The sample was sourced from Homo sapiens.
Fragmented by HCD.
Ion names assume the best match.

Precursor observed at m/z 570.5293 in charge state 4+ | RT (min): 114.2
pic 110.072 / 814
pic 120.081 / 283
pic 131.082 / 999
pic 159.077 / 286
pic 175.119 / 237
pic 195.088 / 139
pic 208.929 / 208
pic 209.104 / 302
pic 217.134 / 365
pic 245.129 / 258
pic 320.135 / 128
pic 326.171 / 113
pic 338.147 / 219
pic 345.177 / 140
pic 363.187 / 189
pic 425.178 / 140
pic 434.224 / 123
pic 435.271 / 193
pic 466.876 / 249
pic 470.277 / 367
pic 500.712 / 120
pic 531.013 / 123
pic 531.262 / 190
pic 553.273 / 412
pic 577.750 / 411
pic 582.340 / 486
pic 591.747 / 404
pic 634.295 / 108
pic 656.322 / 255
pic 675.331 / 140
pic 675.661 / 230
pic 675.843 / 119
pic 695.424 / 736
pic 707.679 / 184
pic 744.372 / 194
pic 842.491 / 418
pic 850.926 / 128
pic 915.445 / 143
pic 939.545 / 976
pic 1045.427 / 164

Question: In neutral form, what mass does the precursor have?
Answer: 2278.088 Da, from (m/z − 1.00728) × 4.

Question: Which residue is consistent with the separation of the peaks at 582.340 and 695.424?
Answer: Difference 113.084, in line with leucine or isoleucine (L/I) (residue mass 113.084).

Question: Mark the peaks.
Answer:
- H immonium, 110.07
- F immonium, 120.08
- a2, 131.08
- b2, 159.08
- y1, 175.12
- int GH, 195.09
- int PF-CO, 217.13
- int PF, 245.13
- b7-H2O^2+, 338.15
- y3, 435.27
- y7^2+, 470.28
- y17^4+, 531.01
- y17^4+ iso1, 531.26
- y4, 582.34
- int PGHENV, 634.30
- y15^3+, 656.32
- y16^3+, 675.33
- y16^3+ iso1, 675.66
- y10^2+, 675.84
- y5, 695.42
- y17^3+, 707.68
- y11^2+, 744.37
- y6, 842.49
- y13^2+, 850.93
- y14^2+, 915.45
- y7, 939.55

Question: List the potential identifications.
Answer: SAPGHENVHC(+57.02)NHPFLFFIR [99%]